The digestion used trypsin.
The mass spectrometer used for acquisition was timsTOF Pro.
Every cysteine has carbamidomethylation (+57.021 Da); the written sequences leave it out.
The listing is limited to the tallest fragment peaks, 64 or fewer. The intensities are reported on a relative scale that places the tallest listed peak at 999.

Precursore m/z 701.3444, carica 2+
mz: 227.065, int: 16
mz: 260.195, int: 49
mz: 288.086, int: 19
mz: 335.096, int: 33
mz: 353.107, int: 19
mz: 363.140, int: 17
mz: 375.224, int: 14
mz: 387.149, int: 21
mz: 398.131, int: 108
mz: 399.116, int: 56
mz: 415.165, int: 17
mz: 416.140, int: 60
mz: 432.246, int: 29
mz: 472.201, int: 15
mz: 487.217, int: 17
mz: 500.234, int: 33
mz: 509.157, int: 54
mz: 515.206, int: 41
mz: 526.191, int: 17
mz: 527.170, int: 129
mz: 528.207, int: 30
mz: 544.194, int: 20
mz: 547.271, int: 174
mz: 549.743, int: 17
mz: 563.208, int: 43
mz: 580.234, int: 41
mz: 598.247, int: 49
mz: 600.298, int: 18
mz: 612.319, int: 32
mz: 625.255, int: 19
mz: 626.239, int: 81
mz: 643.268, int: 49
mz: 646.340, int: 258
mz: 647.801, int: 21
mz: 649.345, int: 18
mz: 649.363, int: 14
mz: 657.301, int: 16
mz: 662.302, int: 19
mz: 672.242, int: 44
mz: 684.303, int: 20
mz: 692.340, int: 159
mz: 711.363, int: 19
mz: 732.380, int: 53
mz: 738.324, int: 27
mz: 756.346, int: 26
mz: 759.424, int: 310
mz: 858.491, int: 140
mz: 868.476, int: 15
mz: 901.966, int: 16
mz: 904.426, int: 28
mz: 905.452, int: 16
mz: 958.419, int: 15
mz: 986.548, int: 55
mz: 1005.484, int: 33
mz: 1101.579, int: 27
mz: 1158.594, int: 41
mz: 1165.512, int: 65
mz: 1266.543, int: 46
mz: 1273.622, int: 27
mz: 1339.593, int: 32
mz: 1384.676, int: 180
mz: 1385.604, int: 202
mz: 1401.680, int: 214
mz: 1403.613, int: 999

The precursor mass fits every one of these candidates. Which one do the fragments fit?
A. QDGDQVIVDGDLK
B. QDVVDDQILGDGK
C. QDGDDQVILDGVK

A fits best. The b and y ions that match come to 15 for A, 2 for B and 5 for C.

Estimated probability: 0.99
Identified fragments: 227.065 is b2-NH3, 260.195 is y2, 375.224 is y3, 387.149 is int VDGD, 398.131 is b4-H2O, 399.116 is b4-NH3, 416.140 is b4, 432.246 is y4, 526.191 is b5-H2O, 527.170 is b5-NH3, 544.194 is b5, 547.271 is y5, 625.255 is b6-H2O, 626.239 is b6-NH3, 643.268 is b6, 646.340 is y6, 692.340 is prec-H2O^2, 756.346 is b7, 759.424 is y7, 858.491 is y8, 986.548 is y9, 1101.579 is y10, 1158.594 is y11, 1273.622 is y12, 1401.680 is prec